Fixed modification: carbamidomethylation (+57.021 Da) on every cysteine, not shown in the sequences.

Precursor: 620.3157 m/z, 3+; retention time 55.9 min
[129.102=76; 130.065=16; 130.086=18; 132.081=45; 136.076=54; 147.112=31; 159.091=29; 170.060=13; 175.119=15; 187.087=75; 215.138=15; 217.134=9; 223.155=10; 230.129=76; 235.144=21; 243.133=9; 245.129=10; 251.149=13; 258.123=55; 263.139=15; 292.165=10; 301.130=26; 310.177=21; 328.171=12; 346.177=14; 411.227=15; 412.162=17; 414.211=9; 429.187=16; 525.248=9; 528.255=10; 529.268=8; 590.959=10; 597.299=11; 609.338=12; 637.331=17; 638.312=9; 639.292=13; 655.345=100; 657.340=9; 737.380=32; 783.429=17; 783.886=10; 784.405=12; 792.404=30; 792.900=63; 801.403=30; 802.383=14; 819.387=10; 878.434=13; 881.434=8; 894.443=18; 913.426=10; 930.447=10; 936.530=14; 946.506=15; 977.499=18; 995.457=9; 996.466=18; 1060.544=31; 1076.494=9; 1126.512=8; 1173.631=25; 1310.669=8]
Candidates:
  AWQYHLNYKPFTYK, 0.99
Modified residues: none; Theoretical neutral mass: 1857.9202 Da; Intensity explained: 67%; Backbone bonds with an ion: 12 of 13; Protein: Uncharacterized protein (A0A7M7TCF4); Observed mass: 1857.925 Da; Order not shown by the fragments: P10-F11
Fragment matches:
[129.102=76 y1-H2O+; 130.065=16 ?; 130.086=18 y1-NH3+; 132.081=45 ?; 136.076=54 immonium Y; 147.112=31 y1+; 159.091=29 immonium W; 170.060=13 ?; 175.119=15 ?; 187.087=75 ?; 215.138=15 ?; 217.134=9 internal PF-CO; 223.155=10 internal HL-CO; 230.129=76 a2+; 235.144=21 ?; 243.133=9 ?; 245.129=10 internal PF; 251.149=13 internal HL; 258.123=55 b2+; 263.139=15 ?; 292.165=10 y2-H2O+; 301.130=26 internal YH; 310.177=21 y2+; 328.171=12 y5++; 346.177=14 internal PFT; 411.227=15 y3+; 412.162=17 ?; 414.211=9 internal YHL; 429.187=16 internal QYH; 525.248=9 ?; 528.255=10 internal YHLN; 529.268=8 ?; 590.959=10 ?; 597.299=11 ?; 609.338=12 ?; 637.331=17 y5-H2O+; 638.312=9 y5-NH3+; 639.292=13 ?; 655.345=100 y5+; 657.340=9 ?; 737.380=32 y11++; 783.429=17 y6+; 783.886=10 ?; 784.405=12 ?; 792.404=30 y12-H2O++; 792.900=63 y12-NH3++; 801.403=30 y12++; 802.383=14 ?; 819.387=10 ?; 878.434=13 ?; 881.434=8 ?; 894.443=18 y13++; 913.426=10 b7+; 930.447=10 ?; 936.530=14 ?; 946.506=15 y7+; 977.499=18 ?; 995.457=9 ?; 996.466=18 ?; 1060.544=31 y8+; 1076.494=9 b8+; 1126.512=8 ?; 1173.631=25 y9+; 1310.669=8 y10+]

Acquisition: Sample from Nasonia vitripennis. Enzyme used for proteolysis: trypsin. The mass spectrometer used for acquisition was Q Exactive HF.